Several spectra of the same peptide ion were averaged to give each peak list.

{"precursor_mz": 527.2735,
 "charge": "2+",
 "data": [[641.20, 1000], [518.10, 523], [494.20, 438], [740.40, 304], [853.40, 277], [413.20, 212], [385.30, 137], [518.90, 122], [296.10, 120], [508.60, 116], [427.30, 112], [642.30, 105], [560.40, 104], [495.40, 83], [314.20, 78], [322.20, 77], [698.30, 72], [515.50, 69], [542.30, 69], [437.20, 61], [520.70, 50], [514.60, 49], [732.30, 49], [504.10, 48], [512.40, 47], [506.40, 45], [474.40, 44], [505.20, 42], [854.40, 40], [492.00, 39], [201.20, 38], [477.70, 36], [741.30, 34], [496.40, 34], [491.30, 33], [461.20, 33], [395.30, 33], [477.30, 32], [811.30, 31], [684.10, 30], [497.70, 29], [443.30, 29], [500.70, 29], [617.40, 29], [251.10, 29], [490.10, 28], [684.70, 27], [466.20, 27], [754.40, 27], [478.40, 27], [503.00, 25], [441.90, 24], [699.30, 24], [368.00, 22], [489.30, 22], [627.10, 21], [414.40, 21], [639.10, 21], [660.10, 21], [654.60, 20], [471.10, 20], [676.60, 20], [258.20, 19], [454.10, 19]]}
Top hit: VTLVFGDM[+15.9949]R
Confidence: 0.99
Runners-up: none
PTMs: oxidation on M8; Chemical formula: C46H76N12O14S; Backbone bonds with an ion: 6 of 8; Protein's organism: Schizosaccharomyces pombe
Annotated peaks: 201.20 = b2, 296.10 = b3-18, 314.20 = b3, 322.20 = y2, 385.30 = a4, 395.30 = b4-18, 413.20 = b4, 414.40 = b4+i, 427.30 = y7^2, 437.20 = y3, 494.20 = y4, 495.40 = y4+i, 518.10 = parent-18^2, 542.30 = b5-18, 560.40 = b5, 617.40 = b6, 641.20 = y5, 642.30 = y5+i, 732.30 = b7, 740.40 = y6, 741.30 = y6+i, 853.40 = y7, 854.40 = y7+i

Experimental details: The sample analysed here came from Schizosaccharomyces pombe. The technique used to fragment the peptides was CID. MS2 resolution: low (0.5 m/z tolerance).